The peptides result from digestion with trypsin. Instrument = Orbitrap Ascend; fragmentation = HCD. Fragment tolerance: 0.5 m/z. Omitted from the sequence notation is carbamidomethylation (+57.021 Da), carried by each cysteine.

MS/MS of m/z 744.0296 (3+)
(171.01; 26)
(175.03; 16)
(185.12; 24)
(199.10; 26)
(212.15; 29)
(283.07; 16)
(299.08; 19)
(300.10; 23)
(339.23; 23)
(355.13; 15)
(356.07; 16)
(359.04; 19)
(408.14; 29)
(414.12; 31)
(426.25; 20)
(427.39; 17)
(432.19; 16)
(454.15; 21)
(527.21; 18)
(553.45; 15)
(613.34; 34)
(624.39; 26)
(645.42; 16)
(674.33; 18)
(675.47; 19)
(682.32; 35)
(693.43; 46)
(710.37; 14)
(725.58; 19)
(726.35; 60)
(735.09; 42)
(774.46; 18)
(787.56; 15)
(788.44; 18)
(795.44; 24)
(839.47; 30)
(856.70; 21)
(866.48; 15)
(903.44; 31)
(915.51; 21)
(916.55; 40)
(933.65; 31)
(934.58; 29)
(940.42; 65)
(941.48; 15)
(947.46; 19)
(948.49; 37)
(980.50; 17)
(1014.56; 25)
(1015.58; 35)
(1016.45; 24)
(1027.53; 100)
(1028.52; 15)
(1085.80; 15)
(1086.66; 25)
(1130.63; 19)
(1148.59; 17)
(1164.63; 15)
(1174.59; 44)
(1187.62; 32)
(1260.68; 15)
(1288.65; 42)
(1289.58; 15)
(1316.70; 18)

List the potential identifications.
{"FYSQAIELNPSNAIYYGNR[Label:13C(6)15N(4)]": 0.99}

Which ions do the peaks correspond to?
185.12 is y1, 283.07 is a2, 299.08 is y2, 339.23 is y3-NH3, 356.07 is y3, 682.32 is y5, 710.37 is b6, 795.44 is y6, 839.47 is b7, 856.70 is b15++, 866.48 is y7, 980.50 is y8, 1014.56 is b18-H2O++, 1164.63 is y10

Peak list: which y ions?
y1, y2, y3, y5, y6, y7, y8 and y10.